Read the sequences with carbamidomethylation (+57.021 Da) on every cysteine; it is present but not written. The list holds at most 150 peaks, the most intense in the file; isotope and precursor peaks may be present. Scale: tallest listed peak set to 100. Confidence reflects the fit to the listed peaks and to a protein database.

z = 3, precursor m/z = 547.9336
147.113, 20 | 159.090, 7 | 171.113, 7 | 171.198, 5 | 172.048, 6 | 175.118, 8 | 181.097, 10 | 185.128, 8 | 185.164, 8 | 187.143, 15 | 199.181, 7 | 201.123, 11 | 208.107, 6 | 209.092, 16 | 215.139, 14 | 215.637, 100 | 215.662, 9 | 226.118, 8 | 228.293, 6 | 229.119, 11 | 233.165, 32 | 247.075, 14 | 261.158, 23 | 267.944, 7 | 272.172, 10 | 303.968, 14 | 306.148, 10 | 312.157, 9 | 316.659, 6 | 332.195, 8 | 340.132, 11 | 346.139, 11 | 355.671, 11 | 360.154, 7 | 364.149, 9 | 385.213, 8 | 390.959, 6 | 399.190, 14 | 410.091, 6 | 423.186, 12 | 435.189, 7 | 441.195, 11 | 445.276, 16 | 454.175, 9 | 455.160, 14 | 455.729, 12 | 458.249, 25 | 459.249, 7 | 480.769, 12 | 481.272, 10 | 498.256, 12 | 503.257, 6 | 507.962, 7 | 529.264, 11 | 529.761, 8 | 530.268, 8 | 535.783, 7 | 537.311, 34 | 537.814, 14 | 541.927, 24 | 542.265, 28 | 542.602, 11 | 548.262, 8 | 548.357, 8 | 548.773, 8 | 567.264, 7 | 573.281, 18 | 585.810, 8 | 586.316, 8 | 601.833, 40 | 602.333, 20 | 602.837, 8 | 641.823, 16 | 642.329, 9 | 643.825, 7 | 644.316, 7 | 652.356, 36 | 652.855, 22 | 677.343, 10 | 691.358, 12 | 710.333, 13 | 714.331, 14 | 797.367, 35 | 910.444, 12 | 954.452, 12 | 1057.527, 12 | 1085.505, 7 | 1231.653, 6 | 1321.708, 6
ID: QPMDIFLSHDWPR (99%)
Modified residues: none | Formula: C75H108N20O20S | Monoisotopic mass: 1640.7769 Da | Precursor mass error: +1.2 ppm | Protein: Lariat debranching enzyme (DBR1, A5PJS3)
Peak assignments:
y6 797.367
parent-H2O^3 isotope 542.265
y3 458.249
parent-H2O^3 541.927
y4 573.281
b2-NH3 209.092
b6-H2O 714.331
b4-NH3 455.160
y6^2 399.190
y5 710.333
y7^2 455.729
y8 1057.527
y7 910.444
y8^2 529.264
parent-H2O^3 2nd isotope 542.602
b3-NH3 340.132
y5^2 355.671
y2 272.172
b4-H2O 454.175
y9^2 isotope 586.316
y1 175.118
y8^2 isotope 529.761
y8^2 2nd isotope 530.268
b2 226.118
y9^2 585.810
y3 isotope 459.249
imm(W) 159.090
b5-H2O 567.264
b2-H2O 208.107

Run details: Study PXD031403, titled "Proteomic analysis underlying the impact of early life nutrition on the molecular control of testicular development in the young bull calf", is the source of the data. Origin (species): Bos taurus. Conditions of this sample: material: testes parenchyma. The sample was digested using trypsin. Acquisition: HCD on Q Exactive.